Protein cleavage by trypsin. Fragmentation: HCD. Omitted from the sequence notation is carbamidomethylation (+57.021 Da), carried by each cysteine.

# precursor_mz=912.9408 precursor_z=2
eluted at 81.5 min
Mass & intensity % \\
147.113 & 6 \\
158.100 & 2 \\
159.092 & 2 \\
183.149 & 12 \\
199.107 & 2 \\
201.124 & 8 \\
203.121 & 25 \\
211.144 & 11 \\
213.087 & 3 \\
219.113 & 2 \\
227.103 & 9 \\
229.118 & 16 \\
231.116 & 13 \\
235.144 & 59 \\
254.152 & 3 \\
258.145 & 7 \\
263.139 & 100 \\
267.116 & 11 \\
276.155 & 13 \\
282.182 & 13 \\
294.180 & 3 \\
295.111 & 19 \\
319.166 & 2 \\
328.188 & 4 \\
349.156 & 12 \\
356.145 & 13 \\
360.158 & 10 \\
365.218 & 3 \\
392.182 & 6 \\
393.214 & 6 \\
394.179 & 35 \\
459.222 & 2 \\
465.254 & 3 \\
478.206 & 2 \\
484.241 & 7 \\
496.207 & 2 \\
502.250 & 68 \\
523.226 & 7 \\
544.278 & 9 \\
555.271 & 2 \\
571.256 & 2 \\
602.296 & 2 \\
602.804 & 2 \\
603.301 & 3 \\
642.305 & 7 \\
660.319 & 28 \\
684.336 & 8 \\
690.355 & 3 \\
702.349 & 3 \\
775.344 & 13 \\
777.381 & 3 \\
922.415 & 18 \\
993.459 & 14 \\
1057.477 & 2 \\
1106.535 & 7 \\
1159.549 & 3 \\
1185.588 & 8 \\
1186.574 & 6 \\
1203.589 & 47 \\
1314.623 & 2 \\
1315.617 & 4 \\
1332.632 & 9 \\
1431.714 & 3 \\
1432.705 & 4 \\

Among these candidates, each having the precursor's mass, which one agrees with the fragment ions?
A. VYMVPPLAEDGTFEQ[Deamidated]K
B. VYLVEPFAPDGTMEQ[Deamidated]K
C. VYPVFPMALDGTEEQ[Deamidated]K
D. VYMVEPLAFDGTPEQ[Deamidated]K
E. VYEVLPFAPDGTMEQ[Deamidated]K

Answer: D
Match counts for b and y ions: 6 for A, 3 for B, 3 for C, 14 for D and 4 for E.

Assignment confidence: 99%
Peaks accounted for:
| m/z | ion |
|---|---|
| 147.113 | y1 |
| 183.149 | internal PL-CO |
| 199.107 | internal TP |
| 201.124 | internal VE-CO |
| 203.121 | internal MV-CO |
| 211.144 | internal PL |
| 219.113 | internal AF |
| 227.103 | internal EP |
| 229.118 | internal VE |
| 231.116 | internal MV |
| 235.144 | a2 |
| 258.145 | y2-H2O |
| 263.139 | b2 |
| 267.116 | internal YM-CO |
| 276.155 | y2 |
| 282.182 | internal PLA |
| 295.111 | internal YM |
| 356.145 | internal PEQ[Deamidated] |
| 360.158 | internal MVE |
| 394.179 | b3 |
| 484.241 | y4-H2O |
| 502.250 | y4 |
| 523.226 | internal YMVE |
| 544.278 | internal PLAFD |
| 602.296 | y11(2+) |
| 603.301 | y5 |
| 642.305 | y6-H2O |
| 660.319 | y6 |
| 775.344 | y7 |
| 922.415 | y8 |
| 993.459 | y9 |
| 1106.535 | y10 |
| 1185.588 | y11-H2O |
| 1203.589 | y11 |
| 1314.623 | y12-H2O |
| 1315.617 | y12-NH3 |
| 1332.632 | y12 |